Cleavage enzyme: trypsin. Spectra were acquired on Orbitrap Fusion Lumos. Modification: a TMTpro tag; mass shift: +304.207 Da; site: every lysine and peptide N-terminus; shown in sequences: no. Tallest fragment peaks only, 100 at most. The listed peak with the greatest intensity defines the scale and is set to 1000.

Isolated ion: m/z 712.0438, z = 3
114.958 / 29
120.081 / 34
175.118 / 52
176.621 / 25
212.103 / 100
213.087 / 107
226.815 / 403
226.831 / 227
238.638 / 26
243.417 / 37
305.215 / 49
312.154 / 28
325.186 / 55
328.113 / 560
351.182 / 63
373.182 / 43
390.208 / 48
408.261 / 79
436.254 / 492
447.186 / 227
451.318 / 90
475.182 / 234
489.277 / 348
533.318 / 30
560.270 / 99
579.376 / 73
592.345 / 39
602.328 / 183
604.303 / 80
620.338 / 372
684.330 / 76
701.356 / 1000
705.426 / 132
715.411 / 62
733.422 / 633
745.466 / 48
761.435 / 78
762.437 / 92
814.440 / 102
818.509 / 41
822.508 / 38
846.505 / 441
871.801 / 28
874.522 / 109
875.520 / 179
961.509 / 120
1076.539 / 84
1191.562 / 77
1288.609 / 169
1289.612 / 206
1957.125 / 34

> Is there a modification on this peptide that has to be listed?
The answer is no.

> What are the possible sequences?
1. MPSLLPDDFIPDVNTR: confident

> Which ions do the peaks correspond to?
175.118 y1 | 390.208 y3 | 489.277 y4 | 604.303 y5 | 701.356 y6 | 351.182 y6 2+ | 814.440 y7 | 961.509 y8 | 1076.539 y9 | 1191.562 y10 | 1288.609 y11 | 436.254 b1 | 620.338 b3 | 733.422 b4 | 846.505 b5 | 373.182 y3-NH3 | 684.330 y6-NH3 | 602.328 b3-H2O | 715.411 b4-H2O | 408.261 a1 | 592.345 a3 | 705.426 a4 | 818.509 a5 | 213.087 internal PD | 312.154 internal PDV | 328.113 internal PDD | 475.182 internal PDDF | 120.081 imm F | 305.215 tag ion | 1289.612 y11 isotope